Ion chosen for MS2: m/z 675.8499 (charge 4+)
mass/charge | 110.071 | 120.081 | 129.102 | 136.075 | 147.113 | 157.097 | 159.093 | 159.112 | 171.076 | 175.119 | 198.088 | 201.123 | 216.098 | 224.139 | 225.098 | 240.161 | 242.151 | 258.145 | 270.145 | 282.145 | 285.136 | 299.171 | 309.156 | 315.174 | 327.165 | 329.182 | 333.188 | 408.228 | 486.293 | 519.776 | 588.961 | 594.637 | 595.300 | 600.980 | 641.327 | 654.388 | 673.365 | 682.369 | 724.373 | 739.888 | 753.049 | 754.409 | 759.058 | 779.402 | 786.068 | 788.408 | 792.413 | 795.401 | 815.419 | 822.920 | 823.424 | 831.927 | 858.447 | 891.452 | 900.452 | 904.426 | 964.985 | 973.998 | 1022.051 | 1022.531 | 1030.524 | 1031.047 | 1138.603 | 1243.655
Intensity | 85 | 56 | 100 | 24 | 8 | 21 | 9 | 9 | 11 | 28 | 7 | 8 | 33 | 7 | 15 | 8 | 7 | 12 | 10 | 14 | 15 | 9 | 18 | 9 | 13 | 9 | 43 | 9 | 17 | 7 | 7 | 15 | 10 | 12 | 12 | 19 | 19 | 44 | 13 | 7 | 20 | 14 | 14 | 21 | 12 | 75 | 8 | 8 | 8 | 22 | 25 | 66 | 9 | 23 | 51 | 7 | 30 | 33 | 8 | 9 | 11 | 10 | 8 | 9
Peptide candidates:
1. GVTSVSQIFHSPDLAIRDTFVN(-17.03)ASR, doubtful
Observed mass: 2699.370 Da
Ion assignments: 129.102 is a2, 110.071 is imm. H, 120.081 is imm. F, 333.188 is y3, 216.098 is internal SQ, 964.985 is y17++, 175.119 is y1, 823.424 is y15++ 13C, 891.452 is y16++, 822.920 is y15++, 779.402 is y14++, 157.097 is b2, 753.049 is y20+++, 673.365 is y12++, 594.637 is y16+++, 225.098 is internal HS, 285.136 is internal FH, 754.409 is b8-H2O, 327.165 is b4-H2O, 641.327 is b7-H2O, 786.068 is y21+++, 258.145 is b3, 329.182 is internal SQI, 315.174 is y3-H2O, 201.123 is internal VT, 519.776 is b10-H2O++, 242.151 is internal QI, 198.088 is internal SQ-H2O

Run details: The sample was prepared from Homo sapiens. Experimental condition: material: urine; method: Orbitrap Exploris 480, FAIMS 3 compensation voltages, 180 min gradient. Digestion of the proteins employed trypsin. How were the ions fragmented? By HCD.